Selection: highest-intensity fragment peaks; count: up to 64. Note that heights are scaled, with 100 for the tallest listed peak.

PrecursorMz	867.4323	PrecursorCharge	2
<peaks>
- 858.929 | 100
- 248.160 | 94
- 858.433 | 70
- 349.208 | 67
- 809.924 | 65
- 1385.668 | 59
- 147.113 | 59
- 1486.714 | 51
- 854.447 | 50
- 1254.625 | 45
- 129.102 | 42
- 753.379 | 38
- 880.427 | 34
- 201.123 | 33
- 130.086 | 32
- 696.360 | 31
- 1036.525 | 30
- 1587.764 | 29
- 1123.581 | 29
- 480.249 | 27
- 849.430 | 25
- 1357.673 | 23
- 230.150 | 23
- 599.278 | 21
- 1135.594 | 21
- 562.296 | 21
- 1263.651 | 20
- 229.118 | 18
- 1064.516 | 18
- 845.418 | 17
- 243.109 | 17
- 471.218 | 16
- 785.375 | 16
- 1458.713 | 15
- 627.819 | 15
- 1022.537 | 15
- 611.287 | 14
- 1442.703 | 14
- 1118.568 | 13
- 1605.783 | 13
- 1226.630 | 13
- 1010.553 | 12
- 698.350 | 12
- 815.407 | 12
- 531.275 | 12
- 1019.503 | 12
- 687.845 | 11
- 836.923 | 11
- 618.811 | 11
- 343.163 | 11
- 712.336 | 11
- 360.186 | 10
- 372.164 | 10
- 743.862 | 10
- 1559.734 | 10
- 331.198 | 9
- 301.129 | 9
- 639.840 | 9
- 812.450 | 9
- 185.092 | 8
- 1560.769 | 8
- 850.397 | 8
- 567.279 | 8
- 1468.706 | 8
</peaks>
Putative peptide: DLNQQVRPATMMTTK
Estimated confidence: 99%
Not ruled out: none found
Mods: none
Elemental formula: C71H124N22O24S2
Calculated mass: 1732.8600 Da
Mass error: -5.8 ppm
Source protein: Formaldehyde-activating enzyme domain-containing protein (LMG27198_12720, A0A9W6GSY5)
Location: 59-73
Measured neutral mass: 1732.850 Da
Marked peaks: 129.102 -> y1-H2O | 130.086 -> y1-NH3 | 147.113 -> y1 | 201.123 -> a2 | 229.118 -> b2 | 230.150 -> y2-H2O | 243.109 -> int NQ | 248.160 -> y2 | 331.198 -> y3-H2O | 343.163 -> b3 | 349.208 -> y3 | 471.218 -> b4 | 480.249 -> y4 | 562.296 -> b10(2+) | 599.278 -> b5 | 611.287 -> y5 | 618.811 -> b11-H2O(2+) | 627.819 -> b11(2+) | 687.845 -> y12-NH3(2+) | 696.360 -> y12(2+) | 698.350 -> b6 | 712.336 -> y6 | 743.862 -> b13(2+) | 753.379 -> y13(2+) | 785.375 -> b14-H2O(2+) | 809.924 -> y14(2+) | 854.447 -> b7 | 858.433 -> prec-H2O(2+) | 858.929 -> prec-NH3(2+) | 880.427 -> y8 | 1019.503 -> y9-NH3 | 1022.537 -> b9 | 1036.525 -> y9 | 1118.568 -> y10-NH3 | 1123.581 -> b10 | 1135.594 -> y10 | 1226.630 -> a11 | 1254.625 -> b11 | 1263.651 -> y11 | 1357.673 -> a12 | 1385.668 -> b12 | 1458.713 -> a13 | 1468.706 -> b13-H2O | 1486.714 -> b13 | 1587.764 -> b14

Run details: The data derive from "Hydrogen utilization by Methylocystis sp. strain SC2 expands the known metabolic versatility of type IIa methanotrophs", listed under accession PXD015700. organism=Methylocystis hydrogenophila. The sample: strain: SC2; material: cells. Proteolysis: trypsin. MS instrument: Q Exactive.